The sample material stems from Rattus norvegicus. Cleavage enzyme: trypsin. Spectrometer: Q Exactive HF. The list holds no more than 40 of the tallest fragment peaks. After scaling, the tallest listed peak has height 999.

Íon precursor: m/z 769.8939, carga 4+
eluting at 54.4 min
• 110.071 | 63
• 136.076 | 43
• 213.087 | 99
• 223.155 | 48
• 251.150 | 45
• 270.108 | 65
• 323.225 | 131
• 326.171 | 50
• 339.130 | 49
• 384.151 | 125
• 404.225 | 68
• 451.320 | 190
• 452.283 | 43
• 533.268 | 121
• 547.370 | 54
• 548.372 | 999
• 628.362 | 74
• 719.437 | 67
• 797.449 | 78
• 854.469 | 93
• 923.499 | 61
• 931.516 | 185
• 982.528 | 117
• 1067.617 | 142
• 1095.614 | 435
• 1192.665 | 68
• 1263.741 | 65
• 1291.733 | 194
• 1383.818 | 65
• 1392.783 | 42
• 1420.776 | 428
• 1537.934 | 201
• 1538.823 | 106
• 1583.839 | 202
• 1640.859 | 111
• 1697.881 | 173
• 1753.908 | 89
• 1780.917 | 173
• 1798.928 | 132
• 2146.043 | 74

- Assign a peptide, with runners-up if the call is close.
  [+304.2071]-HISPDQLPVEYGGTMTDPDGNPK[+304.2071] [0.99]

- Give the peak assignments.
  y1 451.320; y2 548.372; y4 719.437; y6 931.516; b5 854.469; b6 982.528; b7 1095.614; b8 1192.665; b9 1291.733; b10 1420.776; b11 1583.839; b12 1640.859; b13 1697.881; b14 1798.928; b17 2146.043; b14-H2O 1780.917; a7 1067.617; a9 1263.741; a10 1392.783; internal PD 213.087; internal PDG 270.108; internal PVE 326.171; internal PDGN 384.151; imm H 110.071; imm Y 136.076